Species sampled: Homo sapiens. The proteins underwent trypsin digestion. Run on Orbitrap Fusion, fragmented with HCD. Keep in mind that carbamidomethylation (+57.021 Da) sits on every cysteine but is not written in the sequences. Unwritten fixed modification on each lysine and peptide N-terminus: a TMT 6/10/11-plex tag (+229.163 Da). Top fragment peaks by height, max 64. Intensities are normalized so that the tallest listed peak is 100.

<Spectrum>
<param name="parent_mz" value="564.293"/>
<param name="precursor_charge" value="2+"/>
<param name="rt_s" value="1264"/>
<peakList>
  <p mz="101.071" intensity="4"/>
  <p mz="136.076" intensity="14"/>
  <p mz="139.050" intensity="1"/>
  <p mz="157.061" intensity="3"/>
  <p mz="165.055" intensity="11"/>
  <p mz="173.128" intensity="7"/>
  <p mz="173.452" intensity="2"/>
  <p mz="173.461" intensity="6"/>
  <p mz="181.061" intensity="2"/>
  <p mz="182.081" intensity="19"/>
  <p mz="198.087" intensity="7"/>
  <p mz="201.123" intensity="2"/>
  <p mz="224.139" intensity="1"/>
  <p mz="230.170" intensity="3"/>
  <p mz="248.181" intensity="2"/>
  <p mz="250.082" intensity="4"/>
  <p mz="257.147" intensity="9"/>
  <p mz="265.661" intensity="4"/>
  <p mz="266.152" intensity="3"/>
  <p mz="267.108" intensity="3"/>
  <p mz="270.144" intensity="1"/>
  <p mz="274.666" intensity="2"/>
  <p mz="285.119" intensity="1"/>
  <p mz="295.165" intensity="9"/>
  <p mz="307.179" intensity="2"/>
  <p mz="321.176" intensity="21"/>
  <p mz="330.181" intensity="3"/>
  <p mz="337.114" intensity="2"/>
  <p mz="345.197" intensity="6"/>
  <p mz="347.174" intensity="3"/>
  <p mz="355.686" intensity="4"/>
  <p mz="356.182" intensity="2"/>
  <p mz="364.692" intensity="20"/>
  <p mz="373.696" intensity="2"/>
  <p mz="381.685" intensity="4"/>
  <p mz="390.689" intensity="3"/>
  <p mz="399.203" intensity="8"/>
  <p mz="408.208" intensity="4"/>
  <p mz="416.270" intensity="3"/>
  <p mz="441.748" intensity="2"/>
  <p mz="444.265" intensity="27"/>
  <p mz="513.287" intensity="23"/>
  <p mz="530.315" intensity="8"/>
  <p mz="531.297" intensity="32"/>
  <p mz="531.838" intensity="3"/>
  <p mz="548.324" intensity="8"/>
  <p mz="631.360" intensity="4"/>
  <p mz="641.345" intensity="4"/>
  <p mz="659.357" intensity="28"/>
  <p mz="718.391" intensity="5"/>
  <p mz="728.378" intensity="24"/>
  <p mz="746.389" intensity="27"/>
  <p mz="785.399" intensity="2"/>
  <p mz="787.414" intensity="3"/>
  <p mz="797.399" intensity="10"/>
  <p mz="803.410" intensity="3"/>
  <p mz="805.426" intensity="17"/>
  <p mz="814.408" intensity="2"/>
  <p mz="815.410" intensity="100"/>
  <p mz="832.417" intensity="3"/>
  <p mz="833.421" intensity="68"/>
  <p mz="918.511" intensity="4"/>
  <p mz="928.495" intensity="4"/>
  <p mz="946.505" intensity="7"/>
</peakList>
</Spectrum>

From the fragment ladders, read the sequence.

The precursor at m/z 564.293 with charge 2+ has a neutral mass of 1126.571 Da.

b series, N-terminal end first, starting from the mass of a proton (1.007):
b1 345.197: +344.190 = D with the terminal +229.16
b2 444.265: +99.068 = V
b3 531.297: +87.032 = S
b4 659.357: +128.060 = Q
b5 746.389: +87.032 = S
b6 833.421: +87.032 = S
b7 946.505: +113.084 = L/I
How far from the last b ion to MH+ minus water? 163.06 = Y

The matched sequence, DVSQSSIY, has a theoretical mass of 1126.571 Da. These steps cannot tell L from I.

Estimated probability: 99%
Labelled peaks:
- 815.410: b6-H2O
- 833.421: b6
- 531.297: b3
- 659.357: b4
- 444.265: b2
- 746.389: b5
- 728.378: b5-H2O
- 513.287: b3-H2O
- 182.081: y1
- 805.426: a6
- 136.076: Y immonium
- 295.165: y2
- 173.128: internal SI-CO
- 946.505: b7
- 345.197: b1
- 718.391: a5
- 631.360: a4
- 641.345: b4-H2O
- 928.495: b7-H2O
- 918.511: a7
- 101.071: Q immonium
- 416.270: a2
- 230.170: intact tag
- 201.123: internal SI